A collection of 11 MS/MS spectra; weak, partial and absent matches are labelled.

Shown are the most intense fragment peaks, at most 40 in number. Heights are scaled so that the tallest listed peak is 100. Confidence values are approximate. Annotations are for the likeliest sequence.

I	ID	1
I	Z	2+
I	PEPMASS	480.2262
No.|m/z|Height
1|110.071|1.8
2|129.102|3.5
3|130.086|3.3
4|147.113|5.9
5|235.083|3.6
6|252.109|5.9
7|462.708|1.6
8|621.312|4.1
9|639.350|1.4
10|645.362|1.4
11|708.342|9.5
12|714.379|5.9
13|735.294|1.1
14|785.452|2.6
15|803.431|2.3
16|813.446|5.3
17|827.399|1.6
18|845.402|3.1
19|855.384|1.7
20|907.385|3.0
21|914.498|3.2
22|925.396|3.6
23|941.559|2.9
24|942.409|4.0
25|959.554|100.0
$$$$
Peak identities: 621.312 (y6) | 708.342 (y7) | 845.402 (y8) | 252.109 (b2) | 827.399 (y8-H2O) | 235.083 (b2-NH3) | 110.071 (imm(H))
Possible peptides:
#1 NHSGFGQGR (confidence 0.80)

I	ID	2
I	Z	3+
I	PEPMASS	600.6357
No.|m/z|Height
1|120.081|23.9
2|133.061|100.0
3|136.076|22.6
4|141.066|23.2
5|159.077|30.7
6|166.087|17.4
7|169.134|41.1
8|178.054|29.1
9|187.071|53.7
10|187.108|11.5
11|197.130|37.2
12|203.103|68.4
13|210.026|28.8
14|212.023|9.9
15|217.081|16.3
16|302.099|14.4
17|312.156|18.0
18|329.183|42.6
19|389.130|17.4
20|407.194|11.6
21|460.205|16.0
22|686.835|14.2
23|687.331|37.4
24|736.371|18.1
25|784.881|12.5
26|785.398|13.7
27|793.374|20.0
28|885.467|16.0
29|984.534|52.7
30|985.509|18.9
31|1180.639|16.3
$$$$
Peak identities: 133.061 (y1) | 329.183 (y3) | 187.071 (b2) | 302.099 (b3) | 389.130 (b4) | 686.835 (b13^2) | 736.371 (b14^2) | 784.881 (b15^2) | 312.156 (y3-NH3) | 159.077 (a2)
Possible peptides:
#1 GEDSVPDTVHHVVVPVN (confidence 0.90)
Error: +0.2 ppm; From protein: ATP-dependent RNA helicase DDX1 (DDX1, Q92499); Organism: Homo sapiens

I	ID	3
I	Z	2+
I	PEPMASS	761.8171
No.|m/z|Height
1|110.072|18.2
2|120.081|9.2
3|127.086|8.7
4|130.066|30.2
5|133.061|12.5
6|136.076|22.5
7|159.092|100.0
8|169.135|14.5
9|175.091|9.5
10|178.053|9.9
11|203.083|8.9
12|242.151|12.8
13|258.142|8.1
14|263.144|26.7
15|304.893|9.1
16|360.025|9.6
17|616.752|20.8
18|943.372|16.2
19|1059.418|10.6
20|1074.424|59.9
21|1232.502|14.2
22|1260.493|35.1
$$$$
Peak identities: 263.144 (y2) | 203.083 (b2) | 943.372 (b8) | 1074.424 (b9) | 1260.493 (b10) | 175.091 (a2) | 1232.502 (a10) | 110.072 (imm(H)) | 159.092 (imm(W))
Possible peptides:
#1 AMTWSHNDMWML (confidence 0.80)

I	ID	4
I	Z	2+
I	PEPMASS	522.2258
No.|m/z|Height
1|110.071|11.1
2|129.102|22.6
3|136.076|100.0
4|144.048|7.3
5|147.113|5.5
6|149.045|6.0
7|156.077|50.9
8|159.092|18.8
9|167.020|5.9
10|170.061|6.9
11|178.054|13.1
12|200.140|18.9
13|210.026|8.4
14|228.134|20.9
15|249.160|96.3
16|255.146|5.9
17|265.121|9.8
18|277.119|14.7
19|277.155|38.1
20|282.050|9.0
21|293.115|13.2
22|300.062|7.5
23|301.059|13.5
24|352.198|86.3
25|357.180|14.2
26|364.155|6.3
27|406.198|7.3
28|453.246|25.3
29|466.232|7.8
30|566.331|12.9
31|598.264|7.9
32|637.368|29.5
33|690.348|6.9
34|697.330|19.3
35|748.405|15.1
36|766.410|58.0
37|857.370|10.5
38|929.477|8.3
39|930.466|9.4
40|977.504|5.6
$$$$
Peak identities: 598.264 (y4) | 697.330 (y5) | 857.370 (y6) | 136.076 (imm(Y)) | 159.092 (imm(W))
Possible peptides:
#1 WC(cam)VEYMR (confidence 0.70)

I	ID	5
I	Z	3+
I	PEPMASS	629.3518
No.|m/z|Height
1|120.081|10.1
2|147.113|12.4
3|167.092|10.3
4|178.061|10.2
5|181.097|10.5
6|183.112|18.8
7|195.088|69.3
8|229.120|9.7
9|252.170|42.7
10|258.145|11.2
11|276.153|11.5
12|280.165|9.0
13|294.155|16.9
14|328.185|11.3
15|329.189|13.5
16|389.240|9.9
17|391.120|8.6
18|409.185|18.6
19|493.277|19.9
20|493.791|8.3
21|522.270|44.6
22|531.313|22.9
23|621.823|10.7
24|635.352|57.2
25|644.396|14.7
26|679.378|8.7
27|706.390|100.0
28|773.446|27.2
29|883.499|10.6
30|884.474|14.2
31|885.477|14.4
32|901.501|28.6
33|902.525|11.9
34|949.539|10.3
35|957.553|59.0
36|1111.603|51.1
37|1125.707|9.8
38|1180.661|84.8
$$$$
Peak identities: 147.113 (y1) | 276.153 (y2) | 389.240 (y3) | 531.313 (y5) | 644.396 (y6) | 773.446 (y7) | 901.501 (y8) | 1180.661 (y11) | 195.088 (b2) | 294.155 (b3) | 409.185 (b4) | 522.270 (b5) | 635.352 (b6) | 706.390 (b7) | 493.277 (b10^2) | 621.823 (b12^2) | 258.145 (y2-H2O) | 883.499 (y8-H2O) | 884.474 (y8-NH3) | 167.092 (a2) | 181.097 (int(PT(-h2o))) | 183.112 (int(T(-h2o)V)) | 229.120 (int(DI)) | 280.165 (int(PT(-h2o)V)) | 328.185 (int(VDI)) | 885.477 (y8-NH3+i)
Possible peptides:
#1 GHVDILAPT(-h2o)VQELAALEK (confidence 0.85)
Error: +1.4 ppm; From protein: ATP-dependent RNA helicase DDX1 (DDX1, Q92499); Organism: Homo sapiens

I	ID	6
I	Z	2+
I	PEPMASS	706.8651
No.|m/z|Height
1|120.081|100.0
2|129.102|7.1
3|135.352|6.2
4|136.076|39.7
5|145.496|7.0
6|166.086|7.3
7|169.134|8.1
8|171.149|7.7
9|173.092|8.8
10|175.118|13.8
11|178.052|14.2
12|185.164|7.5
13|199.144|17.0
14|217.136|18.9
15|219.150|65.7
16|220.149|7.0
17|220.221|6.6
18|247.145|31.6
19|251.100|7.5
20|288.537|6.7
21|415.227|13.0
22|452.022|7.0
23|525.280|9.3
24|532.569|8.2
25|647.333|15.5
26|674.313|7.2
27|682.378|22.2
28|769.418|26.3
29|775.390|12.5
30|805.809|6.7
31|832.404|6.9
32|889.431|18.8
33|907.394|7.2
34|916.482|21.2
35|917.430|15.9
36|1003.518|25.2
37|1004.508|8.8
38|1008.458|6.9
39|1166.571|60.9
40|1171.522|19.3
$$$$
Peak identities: 415.227 (y4) | 682.378 (y7) | 769.418 (y8) | 916.482 (y9) | 1003.518 (y10) | 1166.571 (y11) | 247.145 (b2) | 129.102 (y1-H2O) | 219.150 (a2) | 251.100 (int(YS)) | 120.081 (imm(F)) | 136.076 (imm(Y))
Possible peptides:
#1 FVYSFSPVAGPNK (confidence 0.99)
Error: +1.4 ppm; From protein: M-phase phosphoprotein 8 (MPHOSPH8, Q99549); Organism: Homo sapiens

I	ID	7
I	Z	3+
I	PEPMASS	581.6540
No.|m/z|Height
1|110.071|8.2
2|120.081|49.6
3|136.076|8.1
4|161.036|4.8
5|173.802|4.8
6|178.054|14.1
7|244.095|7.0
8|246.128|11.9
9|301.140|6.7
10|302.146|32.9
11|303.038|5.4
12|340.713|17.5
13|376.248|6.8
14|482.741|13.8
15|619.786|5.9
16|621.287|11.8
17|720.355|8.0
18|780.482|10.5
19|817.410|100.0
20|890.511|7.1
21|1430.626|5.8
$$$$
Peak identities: 621.287 (y6) | 720.355 (y7) | 817.410 (y8) | 482.741 (y9^2) | 340.713 (b6^2) | 302.146 (y6-H2O^2) | 120.081 (imm(F))
Possible peptides:
#1 LFKPPPVFPVDNSSAK (confidence 0.90)
Error: -0.1 ppm; From protein: FMR1-interacting protein NUFIP2 (NUFIP2, Q7Z417); Organism: Homo sapiens

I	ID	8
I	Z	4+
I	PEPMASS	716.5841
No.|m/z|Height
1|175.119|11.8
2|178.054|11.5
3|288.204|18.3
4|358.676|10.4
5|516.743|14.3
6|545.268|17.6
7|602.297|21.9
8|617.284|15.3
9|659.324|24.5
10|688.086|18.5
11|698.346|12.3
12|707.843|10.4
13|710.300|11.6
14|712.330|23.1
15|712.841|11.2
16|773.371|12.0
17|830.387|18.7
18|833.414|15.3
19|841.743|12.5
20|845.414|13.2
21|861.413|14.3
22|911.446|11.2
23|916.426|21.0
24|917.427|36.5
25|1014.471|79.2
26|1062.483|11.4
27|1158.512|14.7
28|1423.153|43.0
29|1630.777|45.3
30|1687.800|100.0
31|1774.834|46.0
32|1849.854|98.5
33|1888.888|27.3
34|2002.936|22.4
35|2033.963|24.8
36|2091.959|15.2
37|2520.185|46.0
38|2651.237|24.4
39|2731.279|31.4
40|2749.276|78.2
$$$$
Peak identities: 175.119 (y1) | 602.297 (y6) | 358.676 (y7^2) | 773.371 (y8) | 1014.471 (y11) | 917.427 (y20^2) | 2091.959 (y23) | 1849.854 (b21) | 1888.888 (b22-H2O) | 2002.936 (b23-NH3) | 712.330 (precursor-NH3^4)
Possible peptides:
#1 GPPGPVGPP(ox)GSNGPVGEPGPEGP(ox)AGNDGTPGR (confidence 0.15)
#2 GPP(ox)GPVGPPGSNGPVGEPGPEGP(ox)AGNDGTPGR (confidence 0.05)
#3 GPPGPVGPP(ox)GSNGPVGEP(ox)GPEGPAGNDGTPGR (confidence 0.05)
Positional isomers that this scan does not fully resolve.

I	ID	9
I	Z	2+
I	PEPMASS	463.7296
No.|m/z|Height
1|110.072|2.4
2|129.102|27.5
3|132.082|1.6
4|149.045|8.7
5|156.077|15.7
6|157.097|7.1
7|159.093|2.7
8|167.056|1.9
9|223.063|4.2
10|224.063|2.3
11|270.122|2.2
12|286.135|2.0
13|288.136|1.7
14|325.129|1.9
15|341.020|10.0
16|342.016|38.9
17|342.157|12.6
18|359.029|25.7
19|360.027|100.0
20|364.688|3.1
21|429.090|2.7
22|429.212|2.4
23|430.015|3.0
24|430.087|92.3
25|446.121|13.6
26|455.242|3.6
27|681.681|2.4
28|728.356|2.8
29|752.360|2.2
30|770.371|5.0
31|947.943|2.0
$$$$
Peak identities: 156.077 (y1) | 342.157 (y2) | 455.242 (y3) | 770.371 (y5) | 157.097 (b2) | 286.135 (b3) | 752.360 (y5-H2O) | 129.102 (a2) | 110.072 (imm(H)) | 159.093 (imm(W))
Possible peptides:
#1 GVEWLWH (confidence 0.80)

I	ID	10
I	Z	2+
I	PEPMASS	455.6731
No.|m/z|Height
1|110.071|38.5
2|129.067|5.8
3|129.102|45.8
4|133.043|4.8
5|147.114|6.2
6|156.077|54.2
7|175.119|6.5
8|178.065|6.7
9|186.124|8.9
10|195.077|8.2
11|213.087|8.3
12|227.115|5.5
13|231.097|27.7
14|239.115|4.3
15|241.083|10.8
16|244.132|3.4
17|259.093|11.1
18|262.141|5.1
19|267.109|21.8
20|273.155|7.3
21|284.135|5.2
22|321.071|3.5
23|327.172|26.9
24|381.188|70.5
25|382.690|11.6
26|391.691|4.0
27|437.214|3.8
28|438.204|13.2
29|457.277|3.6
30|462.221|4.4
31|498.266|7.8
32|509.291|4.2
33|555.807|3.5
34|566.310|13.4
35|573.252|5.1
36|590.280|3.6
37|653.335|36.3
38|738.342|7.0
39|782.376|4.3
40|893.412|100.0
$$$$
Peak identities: 147.114 (y1) | 262.141 (y2) | 462.221 (y4) | 590.280 (y5) | 321.071 (b2) | 129.102 (y1-H2O) | 244.132 (y2-H2O) | 573.252 (y5-NH3) | 133.043 (a1)
Possible peptides:
#1 C(cam)C(cam)QAEDK (confidence 0.65)

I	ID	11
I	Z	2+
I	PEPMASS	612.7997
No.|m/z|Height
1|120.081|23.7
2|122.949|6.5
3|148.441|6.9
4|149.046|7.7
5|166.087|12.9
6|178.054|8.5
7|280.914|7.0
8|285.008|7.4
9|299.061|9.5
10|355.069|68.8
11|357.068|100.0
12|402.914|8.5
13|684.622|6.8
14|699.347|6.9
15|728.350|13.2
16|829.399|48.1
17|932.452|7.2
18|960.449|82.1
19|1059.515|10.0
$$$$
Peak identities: 166.087 (y1) | 728.350 (b6) | 829.399 (b7) | 960.449 (b8) | 1059.515 (b9) | 932.452 (a8) | 120.081 (imm(F))
Possible peptides:
#1 REDIVDTMVF (confidence 0.85)
Error: -0.6 ppm; From protein: Ataxin-2-like protein (ATXN2L, Q8WWM7); Organism: Homo sapiens

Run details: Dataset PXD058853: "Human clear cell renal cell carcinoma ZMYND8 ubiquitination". Source species: Homo sapiens. The study asks how the ubiquitin ligase adaptor SPOP modifies ZMYND8 in clear cell renal cell carcinoma and drives mTOR inhibitor resistance. For this dataset, tagged ZMYND8 was co-expressed with ubiquitin and SPOP in 293T cells and immunopurified (anti-HA or anti-Flag) to map ubiquitination sites. Cleaved with trypsin. Data acquired on LTQ Orbitrap Elite. Note that fragments of known charge are reported as if singly charged.